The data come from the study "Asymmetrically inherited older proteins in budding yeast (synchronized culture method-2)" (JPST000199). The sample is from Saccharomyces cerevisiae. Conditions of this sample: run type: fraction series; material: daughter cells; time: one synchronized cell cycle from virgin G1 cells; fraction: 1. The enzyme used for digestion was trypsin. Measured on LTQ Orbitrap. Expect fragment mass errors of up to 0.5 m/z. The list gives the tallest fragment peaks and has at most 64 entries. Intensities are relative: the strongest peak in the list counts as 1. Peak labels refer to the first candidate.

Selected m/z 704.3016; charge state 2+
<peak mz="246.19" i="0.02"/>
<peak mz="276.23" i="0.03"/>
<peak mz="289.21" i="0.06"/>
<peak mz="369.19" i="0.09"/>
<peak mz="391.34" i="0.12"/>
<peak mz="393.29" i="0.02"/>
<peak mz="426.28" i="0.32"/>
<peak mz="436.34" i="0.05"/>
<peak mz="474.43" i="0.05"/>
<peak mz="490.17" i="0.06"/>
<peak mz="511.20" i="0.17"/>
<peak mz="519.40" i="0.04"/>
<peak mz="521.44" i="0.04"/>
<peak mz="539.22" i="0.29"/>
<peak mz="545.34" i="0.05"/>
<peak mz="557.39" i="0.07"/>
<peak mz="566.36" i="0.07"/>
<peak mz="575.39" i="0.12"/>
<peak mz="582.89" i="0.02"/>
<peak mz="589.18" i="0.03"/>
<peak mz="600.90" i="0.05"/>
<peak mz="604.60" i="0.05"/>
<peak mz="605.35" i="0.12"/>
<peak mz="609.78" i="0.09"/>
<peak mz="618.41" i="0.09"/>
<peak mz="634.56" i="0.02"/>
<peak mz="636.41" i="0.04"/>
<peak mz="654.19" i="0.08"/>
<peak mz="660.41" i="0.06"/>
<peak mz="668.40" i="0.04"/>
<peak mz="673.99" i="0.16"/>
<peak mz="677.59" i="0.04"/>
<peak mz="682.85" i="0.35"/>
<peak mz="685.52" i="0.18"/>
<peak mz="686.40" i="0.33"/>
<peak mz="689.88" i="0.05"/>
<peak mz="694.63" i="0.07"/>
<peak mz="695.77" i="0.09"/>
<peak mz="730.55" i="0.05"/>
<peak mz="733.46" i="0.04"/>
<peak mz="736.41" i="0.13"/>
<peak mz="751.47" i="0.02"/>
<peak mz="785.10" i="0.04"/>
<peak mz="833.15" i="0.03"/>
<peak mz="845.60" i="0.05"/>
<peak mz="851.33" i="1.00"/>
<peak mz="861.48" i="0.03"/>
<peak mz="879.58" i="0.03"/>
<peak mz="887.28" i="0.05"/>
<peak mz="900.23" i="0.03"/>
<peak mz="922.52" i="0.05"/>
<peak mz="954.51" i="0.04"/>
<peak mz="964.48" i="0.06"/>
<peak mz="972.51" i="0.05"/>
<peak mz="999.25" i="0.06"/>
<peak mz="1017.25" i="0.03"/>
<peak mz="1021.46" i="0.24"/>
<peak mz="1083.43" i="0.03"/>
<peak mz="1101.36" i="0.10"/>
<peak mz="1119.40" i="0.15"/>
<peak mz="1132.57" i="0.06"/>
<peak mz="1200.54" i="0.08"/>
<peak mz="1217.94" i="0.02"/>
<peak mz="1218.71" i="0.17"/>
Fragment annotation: 276.23: y2 | 391.34: y3 | 490.17: y4 | 605.35: y5 | 736.41: y6 | 851.33: y7 | 964.48: y8 | 1021.46: y9 | 511.20: y9++ | 575.39: y10++ | 557.39: b5 | 369.19: b3-H2O | 539.22: b5-H2O | 654.19: b6-H2O | 426.28: b4-H2O or y7++
Candidate: EEQGIDMDVDEK
Reliability: 99%
Formula: C56H90N14O26S | Precursor mass error: +1.1 ppm | Bond coverage: 9 of 11 | Precursor neutral mass: 1406.589 Da